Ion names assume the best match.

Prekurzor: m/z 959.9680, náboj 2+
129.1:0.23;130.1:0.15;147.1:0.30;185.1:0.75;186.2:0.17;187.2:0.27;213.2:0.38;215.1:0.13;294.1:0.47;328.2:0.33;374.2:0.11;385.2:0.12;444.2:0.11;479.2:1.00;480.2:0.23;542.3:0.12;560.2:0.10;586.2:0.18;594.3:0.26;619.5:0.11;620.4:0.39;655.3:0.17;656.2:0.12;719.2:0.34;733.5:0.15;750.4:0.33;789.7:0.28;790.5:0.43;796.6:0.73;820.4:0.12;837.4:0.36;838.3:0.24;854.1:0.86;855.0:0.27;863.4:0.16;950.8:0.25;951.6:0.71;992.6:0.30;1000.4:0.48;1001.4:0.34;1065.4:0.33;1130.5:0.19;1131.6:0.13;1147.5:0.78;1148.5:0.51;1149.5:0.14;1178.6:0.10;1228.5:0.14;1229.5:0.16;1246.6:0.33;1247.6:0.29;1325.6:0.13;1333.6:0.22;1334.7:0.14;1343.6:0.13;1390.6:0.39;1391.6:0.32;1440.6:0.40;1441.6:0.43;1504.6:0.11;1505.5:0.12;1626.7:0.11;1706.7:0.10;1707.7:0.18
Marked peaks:
479.2 → y4
854.1 → y15++
1147.5 → y9
185.1 → a2
796.6 → y14++
1148.5 → y9 iso1
1000.4 → y8
294.1 → y2
1441.6 → b13 iso1
1440.6 → b13
1390.6 → y12
213.2 → b2
837.4 → y7
1001.4 → y8 iso1
750.4 → y6
1246.6 → y10
1065.4 → b10-NH3
328.2 → b3
1391.6 → y12 iso1
147.1 → y1
1247.6 → y10 iso1
594.3 → y5
950.8 → parent-H2O++
838.3 → y7 iso1
480.2 → y4 iso1
129.1 → y1-H2O
1333.6 → y11
1130.5 → y9-NH3
586.2 → b6
655.3 → b7-H2O
1229.5 → y10-NH3
1334.7 → y11 iso1
1228.5 → y10-H2O
1325.6 → b12
1131.6 → y9-NH3 iso1
1505.5 → y13 iso1
820.4 → y7-NH3
1504.6 → y13
1706.7 → y15
Candidate peptides:
- LVDSNGSVFYSRN[+0.9840]GQFK, 95%
Modifications: deamidation on N13 | Residues whose order the peaks leave open: L1-V2, G14-Q15

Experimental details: Proteins were subjected to digestion with trypsin. Note that the data were acquired on Orbitrap Fusion with HCD fragmentation. MS2 resolution: low (0.5 m/z tolerance).